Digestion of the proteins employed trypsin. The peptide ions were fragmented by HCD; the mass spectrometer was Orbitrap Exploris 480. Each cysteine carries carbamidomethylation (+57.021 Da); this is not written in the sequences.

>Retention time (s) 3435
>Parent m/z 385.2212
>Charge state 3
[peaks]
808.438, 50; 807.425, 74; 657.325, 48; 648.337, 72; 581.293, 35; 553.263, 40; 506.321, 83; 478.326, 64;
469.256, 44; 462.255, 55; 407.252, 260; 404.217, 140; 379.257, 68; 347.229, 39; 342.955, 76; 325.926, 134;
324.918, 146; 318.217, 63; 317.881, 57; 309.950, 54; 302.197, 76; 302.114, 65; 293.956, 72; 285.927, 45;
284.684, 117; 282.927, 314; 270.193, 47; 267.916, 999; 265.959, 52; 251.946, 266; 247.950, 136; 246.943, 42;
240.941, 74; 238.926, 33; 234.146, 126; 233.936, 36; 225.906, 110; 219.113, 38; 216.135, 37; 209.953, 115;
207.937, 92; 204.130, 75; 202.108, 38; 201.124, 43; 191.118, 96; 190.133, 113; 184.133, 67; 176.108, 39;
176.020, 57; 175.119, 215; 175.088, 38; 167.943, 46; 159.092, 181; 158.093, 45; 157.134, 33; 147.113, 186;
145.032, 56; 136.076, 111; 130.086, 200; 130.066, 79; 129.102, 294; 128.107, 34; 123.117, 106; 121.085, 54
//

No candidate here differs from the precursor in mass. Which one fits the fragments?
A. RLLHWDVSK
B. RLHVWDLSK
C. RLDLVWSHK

RLHVWDLSK, listed as B. The b and y ion matches total 3 for A, 11 for B and 2 for C.

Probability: 0.99
Ion assignments:
  129.102 y1-18
  407.252 b3
  130.086 y1-17
  147.113 y1
  159.092 imm(W)
  404.217 b6^2
  234.146 y2
  506.321 b4
  204.130 b3^2
  807.425 b6
  648.337 y5
  379.257 a3
  478.326 a4
  462.255 y4
  270.193 b2
  347.229 y3
  216.135 y2-18